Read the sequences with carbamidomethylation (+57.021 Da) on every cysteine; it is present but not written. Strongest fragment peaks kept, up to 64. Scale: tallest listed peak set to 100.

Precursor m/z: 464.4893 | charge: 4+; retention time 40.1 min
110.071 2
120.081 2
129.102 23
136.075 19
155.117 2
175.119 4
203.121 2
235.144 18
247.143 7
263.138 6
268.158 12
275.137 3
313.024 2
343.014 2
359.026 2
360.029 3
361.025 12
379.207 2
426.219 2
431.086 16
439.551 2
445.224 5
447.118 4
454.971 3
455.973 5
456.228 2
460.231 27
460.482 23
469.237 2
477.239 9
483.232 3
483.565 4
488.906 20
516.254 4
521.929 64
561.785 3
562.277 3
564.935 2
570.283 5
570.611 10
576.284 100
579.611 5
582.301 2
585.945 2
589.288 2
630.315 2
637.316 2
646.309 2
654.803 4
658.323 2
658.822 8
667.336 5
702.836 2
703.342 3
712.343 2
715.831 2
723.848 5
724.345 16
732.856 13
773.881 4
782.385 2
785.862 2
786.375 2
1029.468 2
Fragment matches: y1 at 175.119, y3 at 379.207, y4++ at 268.158, y9+++ at 426.219, y10++ at 667.336, y10+++ at 445.224, y11++ at 732.856, y11+++ at 488.906, y12++ at 782.385, y12+++ at 521.929, y13+++ at 576.284, y8-NH3++ at 561.785, y9-NH3++ at 630.315, y10-NH3++ at 658.822, y11-H2O++ at 723.848, y11-NH3++ at 724.345, y12-NH3++ at 773.881, b2-NH3 at 275.137, p-NH3++++ at 460.231, int. YV-CO at 235.144, int. YV at 263.138, immonium H at 110.071, immonium F at 120.081, immonium Y at 136.075, p-NH3++++ isotope at 460.482
Hits: {"KYVMGHFRWDRFGR": "confident, 99%"}
Mods: none
Monoisotopic mass: 1853.9260 Da
Intensity explained: 69%
Bonds covered: 8 of 13
From protein: Pro-opiomelanocortin (POMC, P01189)
Taxon: Homo sapiens
Order not fixed by the main ion series: H6-D10, F12-G13

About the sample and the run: Source organism: Homo sapiens. Digestion of the proteins employed trypsin. Note that fragmentation was by HCD.